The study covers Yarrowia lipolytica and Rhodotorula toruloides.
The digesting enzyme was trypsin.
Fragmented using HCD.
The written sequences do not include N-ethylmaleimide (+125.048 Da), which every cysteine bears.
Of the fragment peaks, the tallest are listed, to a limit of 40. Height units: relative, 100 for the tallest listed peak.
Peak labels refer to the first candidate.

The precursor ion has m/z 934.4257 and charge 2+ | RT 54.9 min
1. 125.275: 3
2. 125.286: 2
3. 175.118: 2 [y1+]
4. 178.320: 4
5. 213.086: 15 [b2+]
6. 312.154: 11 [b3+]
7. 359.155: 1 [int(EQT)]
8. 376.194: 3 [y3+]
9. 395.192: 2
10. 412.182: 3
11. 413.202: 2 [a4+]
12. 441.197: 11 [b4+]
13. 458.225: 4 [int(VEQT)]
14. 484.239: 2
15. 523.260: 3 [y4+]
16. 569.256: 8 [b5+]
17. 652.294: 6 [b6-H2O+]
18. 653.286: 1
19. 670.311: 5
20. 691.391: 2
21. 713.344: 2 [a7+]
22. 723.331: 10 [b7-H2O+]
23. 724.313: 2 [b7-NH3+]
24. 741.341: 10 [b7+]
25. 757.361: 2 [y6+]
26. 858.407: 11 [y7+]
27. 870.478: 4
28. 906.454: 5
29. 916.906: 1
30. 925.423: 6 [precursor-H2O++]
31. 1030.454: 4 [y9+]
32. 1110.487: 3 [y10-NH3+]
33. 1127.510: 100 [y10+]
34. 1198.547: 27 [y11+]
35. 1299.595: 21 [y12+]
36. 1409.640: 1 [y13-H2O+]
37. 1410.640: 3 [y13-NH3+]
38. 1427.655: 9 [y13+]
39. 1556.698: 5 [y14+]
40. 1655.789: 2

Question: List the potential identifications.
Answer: PDVEQTAPGDTSFFSNR 0.99

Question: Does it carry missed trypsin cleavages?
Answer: No.

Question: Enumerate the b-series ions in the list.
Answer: b2, b3, b4, b5 and b7.

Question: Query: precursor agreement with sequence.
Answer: The calculated m/z comes out at 934.4265, for an error of -0.8 ppm.